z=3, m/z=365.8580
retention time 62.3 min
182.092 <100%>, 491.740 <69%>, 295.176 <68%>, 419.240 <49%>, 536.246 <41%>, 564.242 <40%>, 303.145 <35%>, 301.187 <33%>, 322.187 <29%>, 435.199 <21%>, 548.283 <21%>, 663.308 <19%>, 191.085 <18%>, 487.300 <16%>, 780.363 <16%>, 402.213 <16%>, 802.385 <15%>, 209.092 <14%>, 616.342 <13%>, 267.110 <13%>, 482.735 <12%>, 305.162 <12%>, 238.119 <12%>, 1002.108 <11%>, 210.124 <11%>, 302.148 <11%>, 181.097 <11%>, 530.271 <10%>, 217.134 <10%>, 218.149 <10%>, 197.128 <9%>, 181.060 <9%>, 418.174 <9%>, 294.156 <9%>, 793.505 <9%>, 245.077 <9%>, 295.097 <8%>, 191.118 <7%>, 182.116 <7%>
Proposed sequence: IYRDEPFR
Conf.: 0.99
Molecular formula: C50H74N14O14 | Monoisotopic mass: 1094.5509 Da | Precursor error: +1.2 ppm | Cleavages seen: 5 of 7 | Protein: Replication restart protein PriA (priA, Q8KD67) | Protein's organism: Chlorobaculum tepidum
Labelled peaks:
y2+	322.19
y3+	419.24
y3++	210.12
y5+	663.31
y7++	491.74
b3++	217.13
b4+	548.28
y2-NH3+	305.16
y3-NH3+	402.21
y6-NH3+	802.39
y7-H2O++	482.74
b4-H2O+	530.27
int YRD	435.20
int YRDE	564.24

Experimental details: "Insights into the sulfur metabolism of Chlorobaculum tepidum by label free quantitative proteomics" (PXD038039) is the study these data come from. The biological material was derived from Chlorobaculum tepidum TLS. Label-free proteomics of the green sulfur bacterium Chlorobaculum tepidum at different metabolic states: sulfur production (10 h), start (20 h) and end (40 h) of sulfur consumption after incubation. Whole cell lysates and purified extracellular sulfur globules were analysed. Conditions of this sample: material: whole cell lysate; time: 40 hours post incubation. The proteins were cleaved with trypsin. How were the ions fragmented? By HCD.